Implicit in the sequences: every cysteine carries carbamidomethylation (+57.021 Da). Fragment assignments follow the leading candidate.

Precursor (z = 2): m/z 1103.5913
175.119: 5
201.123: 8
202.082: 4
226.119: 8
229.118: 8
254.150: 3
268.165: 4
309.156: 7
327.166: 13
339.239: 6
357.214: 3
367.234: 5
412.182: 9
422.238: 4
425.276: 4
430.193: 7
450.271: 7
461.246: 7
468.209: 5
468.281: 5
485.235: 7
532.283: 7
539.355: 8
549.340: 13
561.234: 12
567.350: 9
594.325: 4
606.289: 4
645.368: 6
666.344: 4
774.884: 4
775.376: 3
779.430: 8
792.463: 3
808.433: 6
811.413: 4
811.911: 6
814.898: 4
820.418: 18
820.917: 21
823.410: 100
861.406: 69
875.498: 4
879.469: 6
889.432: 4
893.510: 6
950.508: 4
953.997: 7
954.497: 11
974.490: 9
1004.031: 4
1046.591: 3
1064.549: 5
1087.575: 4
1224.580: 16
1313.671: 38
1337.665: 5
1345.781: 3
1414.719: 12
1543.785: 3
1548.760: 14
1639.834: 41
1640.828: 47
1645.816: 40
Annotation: [(175.119, "y1"), (201.123, "b2"), (254.150, "internal-VGP"), (268.165, "internal-GPL"), (309.156, "internal-PQT-H2O"), (327.166, "internal-PQT"), (357.214, "b4"), (367.234, "internal-VGPL"), (539.355, "a6"), (549.340, "b6-H2O"), (567.350, "b6"), (606.289, "y5"), (666.344, "internal-PQTPEL"), (792.463, "b8"), (811.413, "y15-H2O++"), (811.911, "y15-NH3++"), (820.418, "y15++"), (820.917, "y15++ isotope"), (861.406, "y8"), (875.498, "b9-H2O"), (893.510, "b9"), (953.997, "y18++"), (954.497, "y18++ isotope"), (974.490, "y9"), (1087.575, "y10"), (1313.671, "y12"), (1345.781, "b13"), (1414.719, "y13"), (1639.834, "y15"), (1640.828, "y15 isotope")]
Match: VTVGPLPQTPELIPSASEQSR
Confidence: near certain, 99%
Mods: none
Chemical formula: C96H160N26O33
Precursor error: +1.8 ppm
Explained intensity: 54%
Bond coverage: 11 of 20
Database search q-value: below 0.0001
From protein: Uncharacterized protein (GPY51_05945, A0A6L9JHU2)
Species: Photorhabdus laumondii
Probably co-isolated: DLSNMPPNICNAAYLASQAR [z=2] - b2 229.118, b4 430.193, y4 461.246, y5 532.283, b5 561.234, y6 645.368, y7 808.433, y8 879.469, y9 950.508, y10 1064.549, y11 1224.580, y12 1337.665, y14 1548.760, y15 1645.816

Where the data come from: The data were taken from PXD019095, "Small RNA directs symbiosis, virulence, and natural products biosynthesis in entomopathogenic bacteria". The specimen is from Photorhabdus laumondii. Proteins were subjected to digestion with trypsin. Data were collected on Q Exactive.